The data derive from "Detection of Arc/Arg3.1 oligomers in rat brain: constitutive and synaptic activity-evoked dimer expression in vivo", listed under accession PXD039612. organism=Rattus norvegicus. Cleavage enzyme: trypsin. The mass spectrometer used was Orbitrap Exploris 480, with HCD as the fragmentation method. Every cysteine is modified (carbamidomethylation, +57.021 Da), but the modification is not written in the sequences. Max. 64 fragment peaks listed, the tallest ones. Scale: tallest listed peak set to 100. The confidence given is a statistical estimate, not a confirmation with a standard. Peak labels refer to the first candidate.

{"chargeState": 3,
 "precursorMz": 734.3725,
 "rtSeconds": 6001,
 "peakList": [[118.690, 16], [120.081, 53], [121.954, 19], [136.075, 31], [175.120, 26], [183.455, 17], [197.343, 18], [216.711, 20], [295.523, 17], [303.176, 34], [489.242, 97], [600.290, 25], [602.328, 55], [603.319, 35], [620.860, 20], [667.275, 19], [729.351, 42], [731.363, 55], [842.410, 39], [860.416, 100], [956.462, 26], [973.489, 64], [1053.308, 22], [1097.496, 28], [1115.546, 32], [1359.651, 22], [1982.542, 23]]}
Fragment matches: 175.120 y1, 303.176 y2, 489.242 y4, 602.328 y5, 731.363 y6, 860.416 y7, 973.489 y8, 1359.651 y12, 729.351 b7, 842.410 b8, 956.462 y8-NH3, 1097.496 b11-H2O
Potential peptides:
#1 IAAETDQIGSEIIEELGEQR: 90%
Modifications: none; Precursor error: +4.4 ppm; Share of listed intensity explained: 62%; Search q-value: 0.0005; Neutral mass: 2200.096 Da; Residues the ladder does not order: I1-Q7, G9-I12, G17-E18